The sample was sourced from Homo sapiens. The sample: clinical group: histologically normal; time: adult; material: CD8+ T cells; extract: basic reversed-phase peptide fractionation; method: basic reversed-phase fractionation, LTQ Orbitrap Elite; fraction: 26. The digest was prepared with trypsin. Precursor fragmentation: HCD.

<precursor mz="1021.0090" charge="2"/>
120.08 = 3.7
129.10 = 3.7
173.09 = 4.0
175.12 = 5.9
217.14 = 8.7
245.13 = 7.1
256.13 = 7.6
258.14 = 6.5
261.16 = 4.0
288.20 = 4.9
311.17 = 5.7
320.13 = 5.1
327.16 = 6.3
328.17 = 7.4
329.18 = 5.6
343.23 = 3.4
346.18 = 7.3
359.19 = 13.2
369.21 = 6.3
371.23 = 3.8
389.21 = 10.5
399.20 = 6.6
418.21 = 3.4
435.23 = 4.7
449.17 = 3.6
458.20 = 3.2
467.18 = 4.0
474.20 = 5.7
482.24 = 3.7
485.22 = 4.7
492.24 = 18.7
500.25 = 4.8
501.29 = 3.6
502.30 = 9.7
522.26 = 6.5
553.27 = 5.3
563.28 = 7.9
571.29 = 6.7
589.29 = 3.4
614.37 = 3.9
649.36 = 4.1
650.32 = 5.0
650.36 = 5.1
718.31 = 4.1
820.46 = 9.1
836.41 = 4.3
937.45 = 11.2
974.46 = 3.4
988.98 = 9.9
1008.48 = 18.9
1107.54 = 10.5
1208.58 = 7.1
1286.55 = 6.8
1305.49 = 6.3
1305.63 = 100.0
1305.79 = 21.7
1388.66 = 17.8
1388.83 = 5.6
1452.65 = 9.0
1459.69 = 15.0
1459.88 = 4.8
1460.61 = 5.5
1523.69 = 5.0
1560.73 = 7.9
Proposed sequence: MLTATAM[+15.9949]PTVATSVQSPYR (prob. 90%)
Modifications: oxidation on M7 | Molecular formula: C87H145N23O29S2 | Theoretical neutral mass: 2040.0020 Da | Precursor mass error: +0.7 ppm | Taxon: Homo sapiens | Neutral mass: 2040.003 Da | Order taken from the database: M1-L2, A4-A6, M7-V10, S13-V14, P17-Y18
Ions assigned:
120.08 = 3.7 ?
129.10 = 3.7 ?
173.09 = 4.0 ?
175.12 = 5.9 y_1
217.14 = 8.7 a_2
245.13 = 7.1 b_2
256.13 = 7.6 ?
258.14 = 6.5 ?
261.16 = 4.0 ?
288.20 = 4.9 ?
311.17 = 5.7 ?
320.13 = 5.1 ?
327.16 = 6.3 ?
328.17 = 7.4 b_3-H2O
329.18 = 5.6 ?
343.23 = 3.4 ?
346.18 = 7.3 b_3
359.19 = 13.2 ?
369.21 = 6.3 ?
371.23 = 3.8 ?
389.21 = 10.5 ?
399.20 = 6.6 b_4-H2O
418.21 = 3.4 y_3-NH3
435.23 = 4.7 y_3
449.17 = 3.6 ?
458.20 = 3.2 ?
467.18 = 4.0 ?
474.20 = 5.7 ?
482.24 = 3.7 ?
485.22 = 4.7 ?
492.24 = 18.7 ?
500.25 = 4.8 b_5-H2O
501.29 = 3.6 ?
502.30 = 9.7 ?
522.26 = 6.5 y_4
553.27 = 5.3 ?
563.28 = 7.9 ?
571.29 = 6.7 b_6-H2O
589.29 = 3.4 b_6
614.37 = 3.9 ?
649.36 = 4.1 ?
650.32 = 5.0 y_5
650.36 = 5.1 ?
718.31 = 4.1 b_7-H2O
820.46 = 9.1 ?
836.41 = 4.3 y_7
937.45 = 11.2 y_8
974.46 = 3.4 ?
988.98 = 9.9 ?
1008.48 = 18.9 y_9
1107.54 = 10.5 ?
1208.58 = 7.1 ?
1286.55 = 6.8 ?
1305.49 = 6.3 ?
1305.63 = 100.0 ?
1305.79 = 21.7 ?
1388.66 = 17.8 ?
1388.83 = 5.6 ?
1452.65 = 9.0 ?
1459.69 = 15.0 ?
1459.88 = 4.8 ?
1460.61 = 5.5 ?
1523.69 = 5.0 ?
1560.73 = 7.9 ?